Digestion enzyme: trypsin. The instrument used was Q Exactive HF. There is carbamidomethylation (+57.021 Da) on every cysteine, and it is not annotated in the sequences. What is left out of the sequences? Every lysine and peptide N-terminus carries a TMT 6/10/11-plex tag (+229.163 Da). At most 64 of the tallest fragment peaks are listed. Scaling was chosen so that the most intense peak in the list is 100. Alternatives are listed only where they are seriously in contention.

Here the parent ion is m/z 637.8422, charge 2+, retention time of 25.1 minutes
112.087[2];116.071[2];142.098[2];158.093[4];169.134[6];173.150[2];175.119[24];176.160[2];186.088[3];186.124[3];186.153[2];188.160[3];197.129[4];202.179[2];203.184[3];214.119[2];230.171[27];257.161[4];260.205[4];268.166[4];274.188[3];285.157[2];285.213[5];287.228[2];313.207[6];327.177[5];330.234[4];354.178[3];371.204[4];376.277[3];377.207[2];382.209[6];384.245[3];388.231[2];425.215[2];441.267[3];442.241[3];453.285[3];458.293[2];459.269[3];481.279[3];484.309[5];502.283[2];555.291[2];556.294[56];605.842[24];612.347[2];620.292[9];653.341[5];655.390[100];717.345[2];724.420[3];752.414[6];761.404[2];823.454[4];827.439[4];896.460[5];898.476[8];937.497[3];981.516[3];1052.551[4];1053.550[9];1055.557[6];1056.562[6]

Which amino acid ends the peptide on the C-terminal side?
That is arginine (R).

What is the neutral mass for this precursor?
That works out to 1273.670 Da: (m/z − 1.00728) × 2.

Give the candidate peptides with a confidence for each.
M[+15.9949]AGDPVANVR
Confidence: almost certain, 99%

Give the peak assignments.
655.390 is y6 | 556.294 is b4-CH4SO | 230.171 is tag ion | 605.842 is p-CH4SO^2 | 175.119 is y1 | 620.292 is b4 | 898.476 is y9 | 752.414 is b6-CH4SO | 169.134 is int PV-CO | 382.209 is int PVAN | 257.161 is y2-NH3 | 158.093 is y1-NH3 | 268.166 is int PVA | 827.439 is y8 | 371.204 is y3-NH3 | 823.454 is b7-CH4SO | 197.129 is int PV | 937.497 is b8-CH4SO | 274.188 is y2 | 441.267 is b3-CH4SO | 186.088 is int AN | 481.279 is int PVANV | 459.269 is y4 | 442.241 is y4-NH3 | 384.245 is b2-CH4SO | 186.124 is int NV-CO | 377.207 is b1 | 285.157 is int VAN | 112.087 is immonium R-NH3 | 214.119 is int NV | 717.345 is b5 | 388.231 is y3